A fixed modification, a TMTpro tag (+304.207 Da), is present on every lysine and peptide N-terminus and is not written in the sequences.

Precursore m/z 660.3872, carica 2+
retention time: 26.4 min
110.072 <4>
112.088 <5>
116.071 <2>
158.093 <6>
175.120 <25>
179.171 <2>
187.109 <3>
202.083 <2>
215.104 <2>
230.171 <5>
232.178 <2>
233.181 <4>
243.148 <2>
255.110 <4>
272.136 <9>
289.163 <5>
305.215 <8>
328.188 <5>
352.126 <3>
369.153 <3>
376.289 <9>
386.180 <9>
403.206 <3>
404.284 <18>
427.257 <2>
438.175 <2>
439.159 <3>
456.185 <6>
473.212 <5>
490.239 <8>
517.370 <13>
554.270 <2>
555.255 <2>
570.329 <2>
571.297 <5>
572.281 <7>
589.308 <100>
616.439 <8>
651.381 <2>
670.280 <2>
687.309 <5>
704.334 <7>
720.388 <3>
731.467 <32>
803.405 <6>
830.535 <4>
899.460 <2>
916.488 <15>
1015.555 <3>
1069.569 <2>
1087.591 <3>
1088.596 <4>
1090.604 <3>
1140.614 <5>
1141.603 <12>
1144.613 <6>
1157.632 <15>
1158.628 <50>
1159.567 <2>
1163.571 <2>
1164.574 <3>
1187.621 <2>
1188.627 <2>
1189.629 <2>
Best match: VLVDVSNNR
Confidence in the match: 0.99
Monoisotopic mass: 1318.7530 Da; Precursor error: +5.2 ppm; Intensity explained: 66%; Cleavages seen: 8 of 8; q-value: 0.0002; Taxon: Mus musculus
Peak annotations:
175.120	y1
289.163	y2
403.206	y3
490.239	y4
589.308	y5
704.334	y6
803.405	y7
916.488	y8
404.284	b1
517.370	b2
616.439	b3
731.467	b4
830.535	b5
158.093	y1-NH3
272.136	y2-NH3
386.180	y3-NH3
473.212	y4-NH3
571.297	y5-H2O
572.281	y5-NH3
687.309	y6-NH3
899.460	y8-NH3
376.289	a1
651.381	prec-H2O²⁺
187.109	int VS
202.083	int SN
215.104	int VD
328.188	int LVD
427.257	int LVDV
112.088	imm R-NH3
305.215	intact tag

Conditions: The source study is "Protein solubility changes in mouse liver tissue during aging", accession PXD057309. Sample from Mus musculus. Protease: trypsin. Acquisition details: instrument Orbitrap Exploris 480, fragmentation HCD.